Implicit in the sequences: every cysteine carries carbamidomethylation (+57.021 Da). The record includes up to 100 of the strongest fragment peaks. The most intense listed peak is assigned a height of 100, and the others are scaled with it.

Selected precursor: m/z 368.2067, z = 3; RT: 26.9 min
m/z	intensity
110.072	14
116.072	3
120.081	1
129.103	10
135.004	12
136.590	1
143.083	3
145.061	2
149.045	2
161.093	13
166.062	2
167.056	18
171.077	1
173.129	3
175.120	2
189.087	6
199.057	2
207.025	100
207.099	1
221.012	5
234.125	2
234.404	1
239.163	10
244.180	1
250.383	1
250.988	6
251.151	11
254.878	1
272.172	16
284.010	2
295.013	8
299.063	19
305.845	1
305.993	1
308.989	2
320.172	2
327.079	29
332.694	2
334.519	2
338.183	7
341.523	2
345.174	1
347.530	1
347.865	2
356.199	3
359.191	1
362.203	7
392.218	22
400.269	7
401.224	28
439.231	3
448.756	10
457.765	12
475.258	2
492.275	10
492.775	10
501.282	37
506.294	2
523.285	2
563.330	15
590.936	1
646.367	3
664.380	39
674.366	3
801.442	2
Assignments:
ion	m/z
immonium H	110.072
y_2++	136.590
a_2+	161.093
b_2-H2O+	171.077
y_1+	175.120
b_2+	189.087
int LH	251.151
y_2+	272.172
int SLH-H2O	320.172
y_5++	332.694
int SLH	338.183
prec-H2O+++	362.203
y_6-H2O++	392.218
y_3+	400.269
y_6++	401.224
b_4+	439.231
y_7-H2O++	448.756
y_7++	457.765
y_8-H2O++	492.275
y_8-H2O++ M+1	492.775
y_8++	501.282
y_4+	563.330
y_5-H2O+	646.367
y_5+	664.380
y_6+	801.442
Proposed peptide: TSLHTYKPR
Estimated confidence: very strong, 99%
Calculated monoisotopic mass: 1101.5931 Da
Precursor error: +4.7 ppm
Bonds covered: 8 of 8
Protein's organism: Homo sapiens
Measured neutral mass: 1101.598 Da

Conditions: The biological source of the sample is Homo sapiens. Fragmentation: HCD.